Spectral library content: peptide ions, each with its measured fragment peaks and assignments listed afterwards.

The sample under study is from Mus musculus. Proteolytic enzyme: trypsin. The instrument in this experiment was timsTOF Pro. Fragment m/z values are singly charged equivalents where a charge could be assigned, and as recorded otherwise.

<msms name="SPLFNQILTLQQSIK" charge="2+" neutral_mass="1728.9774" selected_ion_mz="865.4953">
<mz>261.09 268.16 298.17 355.23 395.19 417.22 417.24 445.24 470.27 472.25 475.28 487.23 494.29 552.32 583.34 603.34 662.31 670.31 687.34 707.89 715.87 717.43 721.39 783.41 785.39 813.46 817.47 856.01 882.55 924.49 930.56 997.57 1018.50 1043.65 1045.64 1116.58 1150.66 1285.74 1692.86 1729.98</mz>
<rel>17.1 16.1 28.1 16.6 19.0 24.9 49.6 21.8 21.6 26.9 25.8 16.0 21.3 16.1 24.2 56.0 16.6 30.8 44.8 16.0 21.9 20.2 17.7 38.0 26.0 16.0 43.7 16.1 19.8 91.0 100.0 19.2 44.2 39.0 20.0 16.5 31.4 16.3 19.3 66.6</rel>
<ion>"" "" "b3" "" "" "" "a4" "b4" "" "int. PLFN" "y4" "" "" "" "" "y5" "" "b6-17" "b6" "y12-18(2+)" "" "" "" "b7-17" "" "y14-17(2+)" "y7" "" "" "" "y8" "" "" "y9" "" "" "" "y11" "" "precursor"</ion>
</msms>
Confidence: secure, 99%

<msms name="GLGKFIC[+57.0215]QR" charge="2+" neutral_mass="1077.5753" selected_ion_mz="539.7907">
<mz>267.09 276.13 320.17 326.13 404.70 446.18 458.29 463.21 475.30 485.28 487.28 491.11 503.29 511.78 517.25 534.28 576.29 616.38 663.34 667.63 678.35 682.37 723.36 736.36 742.35 785.44 786.44 793.38 794.42 810.43 836.44 851.45 891.44 908.47 910.47 947.46 1023.54 1043.54 1061.59 1078.57</mz>
<rel>3.3 2.3 2.2 2.1 2.1 4.1 2.1 14.3 3.5 3.9 2.5 2.8 7.6 11.0 2.5 2.1 42.6 3.7 2.0 3.4 4.5 2.1 100.0 1.9 2.9 2.0 2.4 2.7 2.0 1.9 2.0 14.9 2.0 48.7 6.8 2.7 2.1 8.8 5.7 63.6</rel>
<ion>"" "" "" "" "" "y3-17" "" "y3" "a5" "b5-18" "" "" "b5" "" "" "" "y4" "b6" "" "" "" "" "y5" "" "" "" "" "" "" "" "" "y6" "y7-17" "y7" "" "" "" "" "" "precursor"</ion>
</msms>
Confidence: secure, 99%

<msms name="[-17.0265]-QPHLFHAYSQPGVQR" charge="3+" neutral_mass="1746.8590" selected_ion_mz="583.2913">
<mz>278.66 346.15 369.23 431.23 459.23 459.26 532.75 539.29 547.25 556.32 573.75 578.31 606.30 684.37 715.37 734.32 743.36 772.41 783.92 786.40 814.39 814.40 815.42 876.45 917.44 934.47 977.46 1004.51 1046.48 1046.49 1064.49 1081.53 1192.57 1271.62 1275.68 1332.69 1540.81 1632.83 1730.82 1749.88</mz>
<rel>4.1 13.7 4.7 4.6 12.9 15.8 10.7 5.2 3.7 100.0 3.7 7.2 16.2 9.9 21.0 3.9 29.7 6.1 3.9 7.5 10.0 7.9 3.8 16.3 3.9 9.0 16.7 5.9 14.9 5.8 4.3 4.2 6.1 7.4 4.1 6.9 36.0 3.7 7.1 24.5</rel>
<ion>"y5(2+)" "b3" "" "a4" "b4" "y4" "b9(2+)" "y5-17" "" "y5" "" "a5" "b5" "y6" "a6" "" "b6" "" "" "a7" "" "b7" "" "" "y8-17" "y8" "b8" "" "b9-18" "" "b9" "" "b10" "b11-18" "" "" "" "" "" ""</ion>
</msms>
Confidence: secure, 99%